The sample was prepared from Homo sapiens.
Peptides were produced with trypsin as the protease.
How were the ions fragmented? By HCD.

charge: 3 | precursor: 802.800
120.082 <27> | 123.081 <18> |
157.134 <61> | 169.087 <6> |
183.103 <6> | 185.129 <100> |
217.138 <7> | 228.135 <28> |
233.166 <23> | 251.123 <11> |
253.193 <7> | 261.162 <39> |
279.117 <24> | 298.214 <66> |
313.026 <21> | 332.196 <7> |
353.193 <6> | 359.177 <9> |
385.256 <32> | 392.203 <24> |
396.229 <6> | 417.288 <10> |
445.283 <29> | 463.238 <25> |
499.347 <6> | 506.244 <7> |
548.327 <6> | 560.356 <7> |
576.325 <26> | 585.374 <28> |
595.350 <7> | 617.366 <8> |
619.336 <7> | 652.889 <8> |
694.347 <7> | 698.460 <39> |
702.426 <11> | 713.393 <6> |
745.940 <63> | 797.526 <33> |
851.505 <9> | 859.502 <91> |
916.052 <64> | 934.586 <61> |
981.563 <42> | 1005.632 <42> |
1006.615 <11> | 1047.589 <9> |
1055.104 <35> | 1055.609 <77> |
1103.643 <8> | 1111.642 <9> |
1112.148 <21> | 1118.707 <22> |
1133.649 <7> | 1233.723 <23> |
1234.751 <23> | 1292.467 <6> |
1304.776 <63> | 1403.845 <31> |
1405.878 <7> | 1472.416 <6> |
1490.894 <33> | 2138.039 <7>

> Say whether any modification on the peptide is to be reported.
Negative.

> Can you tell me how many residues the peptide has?
The peptide has 22 residues.

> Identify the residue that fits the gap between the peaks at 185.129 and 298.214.
The match is leucine or isoleucine (L/I): gap 113.085, residue mass 113.084.

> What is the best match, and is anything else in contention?
AIIFMINLSVADLAHVLSLPLR
ID confidence: good, 90%

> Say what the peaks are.
120.08 immonium F; 157.13 a2; 185.13 b2; 228.14 internal-IN; 233.17 internal-IF-CO; 251.12 internal-FM-CO; 261.16 internal-IF; 279.12 internal-FM; 298.21 b3; 359.18 internal-MIN; 385.26 y3; 392.20 internal-IFM; 417.29 a4; 445.28 b4; 506.24 internal-FMIN; 548.33 a5; 576.33 b5; 585.37 y5; 617.37 y11++; 652.89 y12++; 698.46 y6; 702.43 y13++; 745.94 y14++; 797.53 y7; 859.50 y16++; 916.05 y17++; 934.59 y8; 981.56 y18++; 1005.63 y9; 1055.10 y19++; 1055.61 y19++ isotope; 1111.64 y20++; 1112.15 y20++ isotope; 1118.71 y10; 1233.72 y11; 1304.78 y12; 1403.85 y13; 1490.89 y14

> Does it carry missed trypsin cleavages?
The peptide contains none.